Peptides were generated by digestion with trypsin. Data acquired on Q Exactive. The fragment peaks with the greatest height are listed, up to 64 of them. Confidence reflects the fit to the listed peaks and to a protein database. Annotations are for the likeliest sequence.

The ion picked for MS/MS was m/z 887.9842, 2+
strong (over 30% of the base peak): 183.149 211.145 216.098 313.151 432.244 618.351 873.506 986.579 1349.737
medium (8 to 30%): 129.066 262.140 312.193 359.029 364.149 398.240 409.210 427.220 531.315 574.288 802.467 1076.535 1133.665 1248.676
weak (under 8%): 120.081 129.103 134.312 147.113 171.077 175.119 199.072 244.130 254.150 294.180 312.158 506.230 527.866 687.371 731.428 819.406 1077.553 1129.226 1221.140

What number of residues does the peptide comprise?
17 residues long.

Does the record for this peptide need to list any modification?
No modification to report.

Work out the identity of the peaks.
  147.113 y1 +K
  262.140 y2 +D
  432.244 y4 +GI
  531.315 y5 +V
  618.351 y6 +S
  731.428 y7 +I
  802.467 y8 +A
  873.506 y9 +A
  986.579 y10 +L
  1133.665 y11 +F
  1248.676 y12 +D
  1349.737 y13 +T
  216.098 b2 +TN
  313.151 b3 +P
  129.103 y1-H2O
  244.130 y2-H2O
  199.072 b2-NH3
  409.210 b4-NH3
  183.149 internal-PI-CO
  211.145 internal-PI
  294.180 internal-PIT-H2O
  312.193 internal-PIT
  364.149 internal-TDF
  427.220 internal-PITD
  574.288 internal-PITDF
  687.371 internal-PITDFL
  120.081 immonium F

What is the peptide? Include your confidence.
TNPITDFLAAISVGIDK
P(correct): 0.99

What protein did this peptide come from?
Ribonuclease PH (rph, P28619), residues 152 to 168.

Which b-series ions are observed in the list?
b2 and b3.